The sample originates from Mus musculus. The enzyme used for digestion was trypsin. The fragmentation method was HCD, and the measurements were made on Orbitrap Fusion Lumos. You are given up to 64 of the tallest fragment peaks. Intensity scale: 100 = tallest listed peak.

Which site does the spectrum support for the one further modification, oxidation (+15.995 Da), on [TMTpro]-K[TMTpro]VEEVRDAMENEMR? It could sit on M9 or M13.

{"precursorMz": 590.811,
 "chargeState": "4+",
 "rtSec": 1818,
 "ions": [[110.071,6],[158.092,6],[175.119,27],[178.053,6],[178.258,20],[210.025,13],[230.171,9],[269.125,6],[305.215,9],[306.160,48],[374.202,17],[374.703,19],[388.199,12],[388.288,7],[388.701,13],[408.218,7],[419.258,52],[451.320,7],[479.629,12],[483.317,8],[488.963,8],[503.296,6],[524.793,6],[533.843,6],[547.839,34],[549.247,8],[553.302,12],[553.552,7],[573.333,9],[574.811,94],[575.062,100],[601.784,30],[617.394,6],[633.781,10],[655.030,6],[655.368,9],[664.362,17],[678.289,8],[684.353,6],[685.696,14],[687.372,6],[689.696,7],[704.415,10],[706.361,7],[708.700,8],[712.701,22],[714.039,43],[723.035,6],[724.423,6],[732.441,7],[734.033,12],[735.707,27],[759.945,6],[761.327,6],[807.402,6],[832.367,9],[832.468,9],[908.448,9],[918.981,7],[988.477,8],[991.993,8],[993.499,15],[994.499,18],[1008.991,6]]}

M9 fits y2 at 306.160, y4 at 549.247 and b12^3 at 685.696; the alternative, M13, fails to. Site assignment: M9 ([TMTpro]-K[TMTpro]VEEVRDAM[Oxidation]ENEMR).

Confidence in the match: almost certain
Fragment ions:
y1: 175.119
y2: 306.160
y4: 549.247
y5: 678.289
y10^2: 633.781
b3^2: 483.317
b4^2: 547.839
b7^3: 488.963
b12^3: 685.696
y1-17: 158.092
y6-64: 761.327
y7-64: 832.367
y10-64^2: 601.784
b7-17^2: 724.423
b8-17^2: 759.945
parent-64^4: 574.811
cleaved tag: 305.215
parent-64^4 13C: 575.062